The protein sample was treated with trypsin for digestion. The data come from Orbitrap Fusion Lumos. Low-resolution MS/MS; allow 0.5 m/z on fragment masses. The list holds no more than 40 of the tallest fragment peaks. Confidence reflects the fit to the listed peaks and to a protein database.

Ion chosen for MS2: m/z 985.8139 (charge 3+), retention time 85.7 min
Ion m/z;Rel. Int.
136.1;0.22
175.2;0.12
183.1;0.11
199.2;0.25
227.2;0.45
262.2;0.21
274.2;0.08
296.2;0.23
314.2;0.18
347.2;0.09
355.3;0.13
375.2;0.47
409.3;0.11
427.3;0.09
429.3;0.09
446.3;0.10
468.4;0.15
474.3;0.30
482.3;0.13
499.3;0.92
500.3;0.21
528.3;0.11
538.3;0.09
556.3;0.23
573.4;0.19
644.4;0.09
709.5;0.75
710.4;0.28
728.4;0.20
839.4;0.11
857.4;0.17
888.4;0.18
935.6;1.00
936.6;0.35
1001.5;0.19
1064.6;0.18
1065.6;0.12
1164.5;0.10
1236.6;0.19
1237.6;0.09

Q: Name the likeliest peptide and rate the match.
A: M(+15.99)NIVVAEDLYPESLEGDEPEPLPQVR
Confidence: almost certain

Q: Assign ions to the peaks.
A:
175.2 → y(1)
274.2 → y(2)
499.3 → y(4)
709.5 → y(6)
355.3 → y(6)++
935.6 → y(8)
468.4 → y(8)++
1064.6 → y(9)
1236.6 → y(11)
262.2 → b(2)
375.2 → b(3)
474.3 → b(4)
573.4 → b(5)
644.4 → b(6)
888.4 → b(8)
1001.5 → b(9)
1164.5 → b(10)
482.3 → y(4)-NH3
556.3 → b(5)-NH3
347.2 → a(3)
446.3 → a(4)
839.4 → y(15)-NH3++ or y(15)-H2O++
136.1 → Y immonium
500.3 → y(4) 13C
710.4 → y(6) 13C
936.6 → y(8) 13C
1065.6 → y(9) 13C
1237.6 → y(11) 13C

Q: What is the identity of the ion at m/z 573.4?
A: mz=573.4; ion=b(5); description=the first 5 residues (MNIVV), charge 1+

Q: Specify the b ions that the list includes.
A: b2, b3, b4, b5, b6, b8, b9 and b10.